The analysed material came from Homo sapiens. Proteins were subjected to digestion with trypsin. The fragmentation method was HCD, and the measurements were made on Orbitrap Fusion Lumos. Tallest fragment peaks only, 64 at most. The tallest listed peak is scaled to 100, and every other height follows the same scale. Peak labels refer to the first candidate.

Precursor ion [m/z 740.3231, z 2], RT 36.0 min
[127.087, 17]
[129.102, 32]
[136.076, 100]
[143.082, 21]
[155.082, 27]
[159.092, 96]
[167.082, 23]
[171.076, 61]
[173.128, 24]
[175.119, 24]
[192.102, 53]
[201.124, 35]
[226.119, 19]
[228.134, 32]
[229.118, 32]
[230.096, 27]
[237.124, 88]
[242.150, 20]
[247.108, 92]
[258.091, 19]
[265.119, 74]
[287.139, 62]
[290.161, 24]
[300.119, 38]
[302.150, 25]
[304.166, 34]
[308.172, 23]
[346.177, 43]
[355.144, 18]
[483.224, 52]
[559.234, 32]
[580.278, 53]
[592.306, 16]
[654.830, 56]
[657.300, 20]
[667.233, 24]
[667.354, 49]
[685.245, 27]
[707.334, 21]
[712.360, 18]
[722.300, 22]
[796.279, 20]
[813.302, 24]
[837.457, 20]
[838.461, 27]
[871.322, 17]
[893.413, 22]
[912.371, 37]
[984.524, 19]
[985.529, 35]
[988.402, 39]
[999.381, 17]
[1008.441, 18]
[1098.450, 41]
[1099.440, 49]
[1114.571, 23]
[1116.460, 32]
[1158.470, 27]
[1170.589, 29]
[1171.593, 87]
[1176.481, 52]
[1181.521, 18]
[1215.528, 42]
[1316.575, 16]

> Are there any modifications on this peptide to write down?
No, nothing to report.

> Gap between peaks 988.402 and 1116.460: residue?
A difference of 128.058 is observed; it matches glutamine (Q), residue mass 128.059.

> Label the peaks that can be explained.
imm. Y (136.076); imm. W (159.092); b2-H2O (247.108); a2 (237.124); b2 (265.119); b10 (1176.481); y9-NH3 (1099.440); b3-H2O (346.177); y10 (1215.528); y9-H2O (1098.450); y8 (988.402); y2 (304.166); y9 (1116.460); b10-H2O (1158.470); y5 (657.300); y11 (1316.575)

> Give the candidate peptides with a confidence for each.
YTVQDESHSEWV
P(correct): 99%

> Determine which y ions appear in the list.
y2, y5, y8, y9, y10 and y11.

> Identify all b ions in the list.
b2 and b10.